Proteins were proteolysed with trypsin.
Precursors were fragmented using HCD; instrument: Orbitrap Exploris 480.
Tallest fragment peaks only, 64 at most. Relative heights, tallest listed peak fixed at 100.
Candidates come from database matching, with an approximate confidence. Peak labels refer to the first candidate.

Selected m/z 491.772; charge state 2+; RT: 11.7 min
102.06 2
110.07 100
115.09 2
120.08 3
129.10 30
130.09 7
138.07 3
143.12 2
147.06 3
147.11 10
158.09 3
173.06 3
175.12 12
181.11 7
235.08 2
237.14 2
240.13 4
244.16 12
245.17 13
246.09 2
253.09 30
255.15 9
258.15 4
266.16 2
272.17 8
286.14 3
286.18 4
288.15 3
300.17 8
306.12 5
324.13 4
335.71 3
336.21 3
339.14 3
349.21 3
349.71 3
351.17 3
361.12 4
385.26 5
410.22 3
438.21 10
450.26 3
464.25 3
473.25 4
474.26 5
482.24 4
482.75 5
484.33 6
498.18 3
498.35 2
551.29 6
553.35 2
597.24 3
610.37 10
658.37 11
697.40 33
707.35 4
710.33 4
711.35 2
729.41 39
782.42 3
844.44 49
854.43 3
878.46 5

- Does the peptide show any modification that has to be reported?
  No, there is none to report.

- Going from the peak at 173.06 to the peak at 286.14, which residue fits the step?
  Observed difference: 113.08. Matching residue: leucine or isoleucine (L/I). Residue mass: 113.08.

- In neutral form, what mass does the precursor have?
  981.529 Da, which is the difference m/z − 1.00728 multiplied by 2.

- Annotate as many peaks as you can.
  110.07 (imm. H), 129.10 (y1-H2O), 130.09 (y1-NH3), 147.11 (y1), 173.06 (b2), 258.15 (a3), 286.14 (b3), 339.14 (SGGH internal), 349.21 (y7++), 553.35 (y5), 610.37 (y6), 697.40 (y7)

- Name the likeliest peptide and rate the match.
  DGLSGGHVIK (confidence 0.99)

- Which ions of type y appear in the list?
  y1, y5, y6 and y7.

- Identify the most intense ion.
  The ion imm. H accounts for m/z 110.07: the immonium ion of histidine.

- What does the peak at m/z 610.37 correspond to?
  m/z 610.37: y6, the last 6 residues (GGHVIK), charge 1+.